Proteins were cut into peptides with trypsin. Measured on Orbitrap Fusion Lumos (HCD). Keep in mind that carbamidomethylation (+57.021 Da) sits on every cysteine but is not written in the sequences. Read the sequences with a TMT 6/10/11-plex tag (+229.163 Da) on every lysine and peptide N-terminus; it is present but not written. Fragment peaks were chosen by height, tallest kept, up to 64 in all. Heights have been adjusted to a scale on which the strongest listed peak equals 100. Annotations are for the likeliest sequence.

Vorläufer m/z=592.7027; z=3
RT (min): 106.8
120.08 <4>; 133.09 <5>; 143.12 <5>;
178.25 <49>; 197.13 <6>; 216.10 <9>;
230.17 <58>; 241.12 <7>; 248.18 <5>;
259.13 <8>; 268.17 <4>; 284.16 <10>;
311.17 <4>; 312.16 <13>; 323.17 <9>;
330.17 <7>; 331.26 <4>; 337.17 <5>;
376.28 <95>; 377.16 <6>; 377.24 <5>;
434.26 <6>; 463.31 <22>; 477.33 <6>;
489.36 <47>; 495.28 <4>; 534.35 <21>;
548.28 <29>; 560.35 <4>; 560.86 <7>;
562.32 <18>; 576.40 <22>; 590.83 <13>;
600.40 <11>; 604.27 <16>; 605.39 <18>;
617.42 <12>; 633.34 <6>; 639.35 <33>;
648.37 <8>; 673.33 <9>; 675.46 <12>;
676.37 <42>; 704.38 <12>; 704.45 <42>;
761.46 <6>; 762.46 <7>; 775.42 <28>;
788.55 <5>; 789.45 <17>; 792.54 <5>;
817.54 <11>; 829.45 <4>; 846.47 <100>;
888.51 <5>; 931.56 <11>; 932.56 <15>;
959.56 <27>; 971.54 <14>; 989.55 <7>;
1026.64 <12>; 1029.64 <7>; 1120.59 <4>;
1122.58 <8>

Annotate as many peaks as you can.
376.28 y1 +K, 489.36 y2 +I, 617.42 y3 +Q, 704.45 y4 +S, 817.54 y5 +I, 377.24 b1 +F, 434.26 b2 +G, 562.32 b3 +Q, 676.37 b4 +N, 789.45 b5 +L, 846.47 b6 +G, 959.56 b7 +I, 600.40 y3-NH3, 829.45 b6-NH3, 648.37 a4, 761.46 a5, 931.56 a7, 216.10 internal SQ, 120.08 imm. F, 230.17 intact tag

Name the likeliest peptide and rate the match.
FGQNLGIISQIK
Confidence: 0.99

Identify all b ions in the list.
b1, b2, b3, b4, b5, b6 and b7.

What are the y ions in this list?
y1, y2, y3, y4 and y5.

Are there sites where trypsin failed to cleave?
It has none.